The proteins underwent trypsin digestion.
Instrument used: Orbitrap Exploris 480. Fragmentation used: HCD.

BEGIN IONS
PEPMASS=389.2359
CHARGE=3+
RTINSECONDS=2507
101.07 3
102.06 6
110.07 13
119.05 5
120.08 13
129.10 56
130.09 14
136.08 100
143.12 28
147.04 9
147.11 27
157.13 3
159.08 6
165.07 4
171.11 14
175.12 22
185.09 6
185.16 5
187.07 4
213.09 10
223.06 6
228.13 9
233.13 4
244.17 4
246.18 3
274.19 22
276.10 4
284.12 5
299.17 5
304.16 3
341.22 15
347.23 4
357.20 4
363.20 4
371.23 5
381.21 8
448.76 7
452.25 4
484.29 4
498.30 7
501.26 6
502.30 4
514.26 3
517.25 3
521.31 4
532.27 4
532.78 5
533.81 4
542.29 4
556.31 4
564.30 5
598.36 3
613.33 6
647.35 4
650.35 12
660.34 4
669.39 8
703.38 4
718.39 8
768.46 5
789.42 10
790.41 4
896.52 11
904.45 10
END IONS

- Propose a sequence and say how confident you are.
  #1 VAVGAVAKEPPK (0.99)

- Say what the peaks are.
  102.06 [Imm-E], 129.10 [y(1)-H2O], 130.09 [y(1)-NH3], 143.12 [a(2)], 147.11 [y(1)], 171.11 [b(2)], 228.13 [int. AVG], 244.17 [y(2)], 299.17 [int. AVGA], 341.22 [y(3)], 448.76 [y(9)++], 452.25 [y(4)-H2O], 498.30 [y(10)++], 598.36 [y(5)], 669.39 [y(6)], 768.46 [y(7)], 896.52 [y(9)]
Probable co-eluting peptide: YPDAAYHTVK/3 at m/z 388.86, with 246.18 [y(2)], 347.23 [y(3)], 484.29 [y(4)], 647.35 [y(5)], 718.39 [y(6)], 904.45 [y(8)]